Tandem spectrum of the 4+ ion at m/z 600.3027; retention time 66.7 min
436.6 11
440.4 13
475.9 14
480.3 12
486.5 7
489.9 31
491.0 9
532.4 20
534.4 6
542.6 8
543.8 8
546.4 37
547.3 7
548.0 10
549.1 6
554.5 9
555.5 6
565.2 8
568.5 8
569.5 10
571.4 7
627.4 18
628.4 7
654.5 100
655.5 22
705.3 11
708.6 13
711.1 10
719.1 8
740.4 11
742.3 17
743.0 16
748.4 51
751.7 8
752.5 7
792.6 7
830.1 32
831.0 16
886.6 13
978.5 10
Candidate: GVEEGQEQVIPINAGDLFVHPK + a sodium ion in place of a proton (+21.982 Da) (site open)
Confidence: weak, 40%
Lower-ranked matches: something unlisted, weak, 60%
Neutral mass: 2397.182 Da
Assignments:
436.6 11 unassigned
440.4 13 unassigned
475.9 14 unassigned
480.3 12 y4
486.5 7 unassigned
489.9 31 b9^2
491.0 9 unassigned
532.4 20 unassigned
534.4 6 unassigned
542.6 8 unassigned
543.8 8 unassigned
546.4 37 b10^2
547.3 7 unassigned
548.0 10 unassigned
549.1 6 unassigned
554.5 9 unassigned
555.5 6 unassigned
565.2 8 unassigned
568.5 8 unassigned
569.5 10 unassigned
571.4 7 unassigned
627.4 18 y5
628.4 7 y5 M+1
654.5 100 y12^2
655.5 22 unassigned
705.3 11 y19^3
708.6 13 b13^2
711.1 10 y13^2
719.1 8 unassigned
740.4 11 y6
742.3 17 unassigned
743.0 16 unassigned
748.4 51 y20^3
751.7 8 unassigned
752.5 7 unassigned
792.6 7 unassigned
830.1 32 b16^2
831.0 16 unassigned
886.6 13 b17^2
978.5 10 b9

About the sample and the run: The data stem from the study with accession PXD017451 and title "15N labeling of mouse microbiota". Sample conditions: organism: Mus musculus gut microbiota; material: stool; treatment: 15N-labelled diet; mixture: labelled sample plus unlabelled day 0 reference. Digestion enzyme: trypsin. Measured on LTQ Orbitrap Elite (CID). Fragment tolerance: 0.5 m/z.